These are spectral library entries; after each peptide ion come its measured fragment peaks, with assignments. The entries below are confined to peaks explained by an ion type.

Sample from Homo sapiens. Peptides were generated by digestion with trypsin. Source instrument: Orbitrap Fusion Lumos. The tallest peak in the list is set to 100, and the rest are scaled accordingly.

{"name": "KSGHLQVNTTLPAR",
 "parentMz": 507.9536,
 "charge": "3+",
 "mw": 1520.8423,
 "peaks": [[175.119,47,"y1"],[255.146,18,"b3-H2O"],[282.119,17,"int SGH"],[317.667,28,"b6-NH3^2"],[326.181,55,"b6^2"],[342.178,36,"int QVN"],[343.209,100,"y3"],[393.191,14,"b4-NH3"],[410.212,24,"b4"],[432.738,12,"b8^2"],[456.293,54,"y4"],[557.342,69,"y5"],[590.324,12,"b11^2"],[630.335,14,"b12-NH3^2"],[634.335,15,"b6-NH3"],[651.356,97,"b6"],[658.388,65,"y6"],[750.422,14,"b7"],[772.430,63,"y7"],[864.472,15,"b8"],[871.492,31,"y8"]]}
Est. probability: 0.99